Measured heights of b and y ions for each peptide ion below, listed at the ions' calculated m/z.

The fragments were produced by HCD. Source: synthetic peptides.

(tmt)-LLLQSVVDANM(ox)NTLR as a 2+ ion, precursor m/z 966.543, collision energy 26
175.119 / 25 = y1
288.203 / 4 = y2
343.254 / 53 = b1
389.251 / 4 = y3
456.338 / 71 = b2
503.294 / 6 = y4
569.422 / 74 = b3
650.329 / 4 = y5
697.481 / 53 = b4
764.372 / 6 = y6
784.513 / 26 = b5
835.409 / 94 = y7
883.581 / 36 = b6
950.436 / 27 = y8
982.650 / 38 = b7
1049.504 / 34 = y9
1097.677 / 100 = b8
1148.573 / 11 = y10
1235.605 / 36 = y11
1363.663 / 34 = y12
1429.792 / 4 = b11
1476.748 / 25 = y13
1589.832 / 20 = y14
1757.967 / 4 = b14

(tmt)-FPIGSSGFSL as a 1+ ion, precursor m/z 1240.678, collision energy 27
377.239 / 59 = b1
474.291 / 6 = b2
587.375 / 34 = b3
644.397 / 15 = b4
654.309 / 4 = y7
731.429 / 17 = b5
767.393 / 2 = y8
818.461 / 16 = b6
864.446 / 100 = y9
875.482 / 13 = b7
1022.551 / 30 = b8
1109.583 / 19 = b9

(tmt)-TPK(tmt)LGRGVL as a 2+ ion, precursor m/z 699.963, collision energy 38
231.170 / 5 = y2
288.192 / 2 = y3
331.218 / 98 = b1
449.810 / 6 = b4^2+
478.321 / 13 = b5^2+
501.314 / 11 = y5
534.858 / 68 = y8^2+
556.371 / 38 = b6^2+
584.882 / 14 = b7^2+
614.398 / 11 = y6
634.416 / 28 = b8^2+
785.529 / 5 = b3
955.634 / 12 = b5
971.656 / 2 = y7
1068.709 / 100 = y8

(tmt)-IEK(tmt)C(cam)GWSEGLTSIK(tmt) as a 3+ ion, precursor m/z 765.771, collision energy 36
343.254 / 20 = b1
376.276 / 88 = y1
415.281 / 13 = b3^2+
472.297 / 22 = b2
489.360 / 29 = y2
495.296 / 10 = b4^2+
523.807 / 18 = b5^2+
576.392 / 62 = y3
616.847 / 30 = b6^2+
660.363 / 43 = b7^2+
677.440 / 81 = y4
724.884 / 65 = b8^2+
753.395 / 100 = b9^2+
790.524 / 19 = y5
809.937 / 53 = b10^2+
847.545 / 58 = y6
860.461 / 38 = b11^2+
903.977 / 19 = b12^2+
912.508 / 19 = y12^2+
960.519 / 8 = b13^2+
976.588 / 26 = y7
977.029 / 32 = y13^2+
1046.607 / 10 = b5
1063.620 / 54 = y8
1232.686 / 11 = b6
1306.720 / 16 = y10

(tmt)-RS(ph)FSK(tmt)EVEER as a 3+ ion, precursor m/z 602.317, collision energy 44
175.119 / 100 = y1
193.639 / 5 = b1^2+
277.138 / 2 = b2^2+
304.162 / 96 = y2
386.271 / 21 = b1
433.204 / 5 = y3
509.790 / 5 = y6^2+
532.273 / 17 = y4
553.306 / 5 = y7^2+
626.840 / 7 = y8^2+
1018.573 / 4 = y6
1252.673 / 1 = y8

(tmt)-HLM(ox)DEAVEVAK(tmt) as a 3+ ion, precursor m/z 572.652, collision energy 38
314.178 / 17 = b3^2+
367.229 / 20 = b1
371.691 / 48 = b4^2+
376.276 / 71 = y1
436.213 / 75 = b5^2+
447.313 / 100 = y2
471.731 / 60 = b6^2+
480.313 / 20 = b2
546.381 / 50 = y3
627.349 / 12 = b3
675.424 / 53 = y4
742.376 / 8 = b4
774.492 / 10 = y5
845.529 / 5 = y6
871.418 / 13 = b5
942.455 / 23 = b6
1041.524 / 5 = b7
1170.566 / 3 = b8

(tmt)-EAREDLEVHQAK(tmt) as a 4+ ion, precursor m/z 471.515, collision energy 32
224.160 / 4 = y2^2+
288.189 / 4 = y3^2+
293.679 / 2 = b3^2+
356.719 / 18 = y4^2+
358.200 / 1 = b4^2+
359.213 / 8 = b1
376.276 / 41 = y1
406.253 / 12 = y5^2+
415.714 / 28 = b5^2+
430.250 / 1 = b2
436.896 / 14 = b9^3+
447.313 / 77 = y2
470.774 / 2 = y6^2+
472.256 / 12 = b6^2+
479.583 / 29 = b10^3+
503.262 / 9 = b11^3+
508.949 / 8 = y11^3+
527.316 / 6 = y7^2+
536.777 / 100 = b7^2+
575.371 / 47 = y3
584.830 / 2 = y8^2+
586.311 / 89 = b8^2+
649.351 / 1 = y9^2+
654.841 / 51 = b9^2+
712.430 / 2 = y4
718.870 / 2 = b10^2+
830.421 / 1 = b5
1072.547 / 10 = b7
1171.616 / 10 = b8

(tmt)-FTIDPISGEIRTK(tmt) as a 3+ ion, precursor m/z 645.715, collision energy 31
317.216 / 1 = y3^2+
373.758 / 27 = y4^2+
376.276 / 10 = y1
377.239 / 12 = b1
466.790 / 1 = y6^2+
477.323 / 12 = y2
478.286 / 12 = b2
510.306 / 3 = y7^2+
566.848 / 1 = y8^2+
591.370 / 8 = b3
615.374 / 100 = y9^2+

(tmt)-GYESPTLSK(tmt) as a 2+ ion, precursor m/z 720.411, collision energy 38
287.192 / 49 = b1
376.276 / 51 = y1
450.255 / 42 = b2
463.308 / 63 = y2
576.392 / 32 = y3
579.298 / 100 = b3
666.330 / 72 = b4
677.440 / 11 = y4
763.382 / 4 = b5
774.492 / 82 = y5
861.524 / 42 = y6
864.430 / 24 = b6
977.514 / 18 = b7
990.567 / 11 = y7
1064.546 / 11 = b8
1153.630 / 7 = y8

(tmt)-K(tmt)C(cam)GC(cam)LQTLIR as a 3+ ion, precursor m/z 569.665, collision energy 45
175.119 / 100 = y1
288.203 / 14 = y2
294.218 / 5 = b1^2+
374.233 / 4 = b2^2+
401.287 / 8 = y3
402.744 / 9 = b3^2+
482.759 / 57 = b4^2+
502.335 / 9 = y4
539.301 / 29 = b5^2+
587.428 / 4 = b1
603.330 / 42 = b6^2+
630.393 / 8 = y5
653.854 / 7 = b7^2+
710.396 / 2 = b8^2+
743.477 / 8 = y6
766.938 / 2 = b9^2+
804.480 / 2 = b3
903.508 / 5 = y7
960.530 / 9 = y8
964.511 / 7 = b4
1077.595 / 3 = b5
1120.560 / 15 = y9
1205.654 / 2 = b6
1306.701 / 2 = b7

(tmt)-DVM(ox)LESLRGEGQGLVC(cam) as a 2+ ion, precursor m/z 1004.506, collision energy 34
179.048 / 37 = y1
278.117 / 17 = y2
345.197 / 100 = b1
444.266 / 34 = b2
448.222 / 1 = y4
576.281 / 1 = y5
591.301 / 9 = b3
595.326 / 2 = b8^2+
633.302 / 2 = y6
688.358 / 5 = b10^2+
704.385 / 3 = b4
716.869 / 1 = b11^2+
780.898 / 3 = b12^2+
809.409 / 8 = b13^2+
819.367 / 1 = y8
833.428 / 10 = b5
865.951 / 17 = b14^2+
915.485 / 14 = b15^2+
920.460 / 4 = b6
975.468 / 5 = y9
1033.544 / 2 = b7
1088.552 / 4 = y10
1175.584 / 13 = y11
1304.626 / 8 = y12
1417.710 / 7 = y13

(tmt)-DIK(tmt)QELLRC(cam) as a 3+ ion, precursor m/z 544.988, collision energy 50
179.048 / 30 = y1
335.150 / 11 = y2
345.197 / 100 = b1
408.273 / 52 = b3^2+
448.234 / 6 = y3
472.302 / 40 = b4^2+
536.824 / 51 = b5^2+
561.318 / 14 = y4
593.366 / 3 = b6^2+
644.884 / 2 = y8^2+
649.908 / 3 = b7^2+
690.360 / 4 = y5
818.419 / 5 = y6